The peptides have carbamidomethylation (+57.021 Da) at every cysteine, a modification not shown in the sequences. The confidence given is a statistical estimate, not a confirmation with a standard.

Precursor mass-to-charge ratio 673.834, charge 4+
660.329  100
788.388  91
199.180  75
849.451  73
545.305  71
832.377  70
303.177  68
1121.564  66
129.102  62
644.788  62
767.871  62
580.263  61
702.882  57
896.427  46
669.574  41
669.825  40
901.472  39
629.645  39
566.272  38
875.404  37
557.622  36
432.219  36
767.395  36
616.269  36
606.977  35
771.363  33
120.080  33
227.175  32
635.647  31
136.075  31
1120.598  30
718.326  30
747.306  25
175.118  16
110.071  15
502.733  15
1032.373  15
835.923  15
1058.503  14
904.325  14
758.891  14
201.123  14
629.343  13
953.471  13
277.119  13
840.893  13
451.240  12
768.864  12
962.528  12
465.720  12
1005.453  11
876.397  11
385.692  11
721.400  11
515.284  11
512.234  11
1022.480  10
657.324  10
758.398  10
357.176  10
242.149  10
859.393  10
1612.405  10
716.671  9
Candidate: SNREEMKFHEFVEKLQDIQ[Deamidated]QR - 0.90; alternatively SNREEMKFHEFVEKLQDIQQ[Deamidated]R - 0.10
Positional isomers that this scan does not fully resolve.
Modified residues: deamidation on Q19; Chemical formula: C116H182N34O38S; Theoretical neutral mass: 2691.3075 Da; Backbone bonds with an ion: 16 of 20; Protein: Hypoxia-inducible factor 1-alpha inhibitor (HIF1AN, Q9NWT6); Residues: 118-138; Neutral mass: 2691.307 Da
Ion assignments (top candidate): y1 +R at 175.118, y2 +Q at 303.177, y3 +Q[Deamidated] at 432.219, y4 +I at 545.305, y5 +D at 660.329, y6 +Q at 788.388, y7 +L at 901.472, y7²⁺ at 451.240, y8²⁺ +K at 515.284, y10²⁺ +VE at 629.343, y11²⁺ +F at 702.882, y12²⁺ +E at 767.395, y13²⁺ +H at 835.923, y13³⁺ at 557.622, b5 at 616.269, b6 +M at 747.306, b7 +K at 875.404, b8 +F at 1022.480, b9²⁺ +H at 580.263, b10²⁺ +E at 644.788, b11²⁺ +F at 718.326, b12³⁺ +V at 512.234, b13²⁺ +E at 832.377, b14²⁺ +K at 896.427, b15³⁺ +L at 635.647, b17³⁺ +QD at 716.671, y6-NH3 at 771.363, y6-H2O²⁺ at 385.692, y12-H2O²⁺ at 758.398, y12-NH3²⁺ at 758.891, b8-NH3 at 1005.453, b8-H2O²⁺ at 502.733, p-NH3⁴⁺ at 669.574, internal-LQ at 242.149, internal-EF at 277.119, internal-LQD at 357.176, imm H at 110.071, imm F at 120.080, p-NH3⁴⁺+i at 669.825

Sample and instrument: Organism: Homo sapiens. Protein digestion was performed with trypsin. Fragmentation technique: HCD.